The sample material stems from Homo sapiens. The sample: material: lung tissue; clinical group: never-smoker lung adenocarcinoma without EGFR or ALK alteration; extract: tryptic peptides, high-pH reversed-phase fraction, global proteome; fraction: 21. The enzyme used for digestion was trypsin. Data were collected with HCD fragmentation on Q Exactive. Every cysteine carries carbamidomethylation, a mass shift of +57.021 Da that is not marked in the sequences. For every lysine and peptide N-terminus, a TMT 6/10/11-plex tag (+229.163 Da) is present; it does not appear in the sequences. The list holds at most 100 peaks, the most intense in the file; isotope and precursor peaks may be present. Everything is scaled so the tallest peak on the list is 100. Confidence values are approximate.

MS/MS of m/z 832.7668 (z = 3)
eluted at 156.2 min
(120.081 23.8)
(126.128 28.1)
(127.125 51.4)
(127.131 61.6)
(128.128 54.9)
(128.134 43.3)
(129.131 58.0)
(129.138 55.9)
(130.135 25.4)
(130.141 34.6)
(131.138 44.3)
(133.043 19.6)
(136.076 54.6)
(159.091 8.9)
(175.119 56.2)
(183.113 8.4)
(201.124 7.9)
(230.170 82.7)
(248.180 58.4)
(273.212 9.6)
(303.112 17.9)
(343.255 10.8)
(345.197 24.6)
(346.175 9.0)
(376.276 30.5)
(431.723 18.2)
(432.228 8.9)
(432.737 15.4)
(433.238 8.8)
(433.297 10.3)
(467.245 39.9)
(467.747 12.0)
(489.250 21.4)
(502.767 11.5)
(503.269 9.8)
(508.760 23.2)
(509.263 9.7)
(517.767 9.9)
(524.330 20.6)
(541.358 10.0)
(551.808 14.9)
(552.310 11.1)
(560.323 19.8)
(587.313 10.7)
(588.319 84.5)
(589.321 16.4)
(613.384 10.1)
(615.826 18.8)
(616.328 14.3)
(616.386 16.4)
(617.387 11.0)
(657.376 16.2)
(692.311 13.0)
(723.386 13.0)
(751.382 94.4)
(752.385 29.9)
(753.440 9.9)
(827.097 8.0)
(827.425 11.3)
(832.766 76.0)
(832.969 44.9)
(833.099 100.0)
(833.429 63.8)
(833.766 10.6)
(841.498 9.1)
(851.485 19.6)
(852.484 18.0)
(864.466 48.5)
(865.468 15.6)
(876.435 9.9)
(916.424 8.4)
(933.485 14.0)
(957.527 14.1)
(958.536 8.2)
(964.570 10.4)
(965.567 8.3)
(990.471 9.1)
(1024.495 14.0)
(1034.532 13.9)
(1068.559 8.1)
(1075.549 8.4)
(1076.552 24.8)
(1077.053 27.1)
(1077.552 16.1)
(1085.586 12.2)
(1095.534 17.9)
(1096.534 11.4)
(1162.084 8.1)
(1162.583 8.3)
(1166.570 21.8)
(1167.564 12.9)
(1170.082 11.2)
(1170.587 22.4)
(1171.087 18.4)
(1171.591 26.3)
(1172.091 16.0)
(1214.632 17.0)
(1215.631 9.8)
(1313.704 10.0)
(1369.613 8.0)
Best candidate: DSGVYLCAAVEQGFTQPLRR (near certain, 99%)
Modified residues: only the fixed ones
Formula: C106[13C]4H175N30[15N]O33S
Calculated monoisotopic mass: 2495.2794 Da
Error: -0.3 ppm
Share of listed intensity explained: 69%
Bond coverage: 11 of 19
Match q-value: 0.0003
Protein match: Semaphorin-3B (SEMA3B, Q13214)
Protein positions: 638-657
Residues whose order the peaks leave open: S2-G3, V10-E11, Q12-Q16, P17-R19
Assigned peaks: imm F 120.081; tag reporter 126.128; tag reporter 127.125; tag reporter 127.131; tag reporter 128.128; tag reporter 128.134; tag reporter 129.131; tag reporter 129.138; tag reporter 130.135; tag reporter 130.141; tag reporter 131.138; imm C(cam) 133.043; imm Y 136.076; y1 175.119; intact tag 230.170; internal-CAA 303.112; b1 345.197; b3 489.250; y4-NH3 524.330; y4 541.358; y9^2+ 551.808; y9^2+ iso1 552.310; a4 560.323; b4 588.319; b4 iso1 589.321; a5 723.386; b5 751.382; b5 iso1 752.385; y6-NH3 753.440; prec-NH3^3+ 827.097; prec-NH3^3+ iso1 827.425; prec^3+ 832.766; prec^3+ iso1 833.099; prec^3+ iso2 833.429; prec^3+ iso3 833.766; b6 864.466; b6 iso1 865.468; y8-NH3 957.527; y8-NH3 iso1 958.536; b7 1024.495; y19^2+ 1076.552; y19^2+ iso1 1077.053; y19^2+ iso2 1077.552; y9-NH3 1085.586; b8 1095.534; b8 iso1 1096.534; b9 1166.570; b9 iso1 1167.564; y10-NH3 1214.632; y10-NH3 iso1 1215.631; y11-NH3 1313.704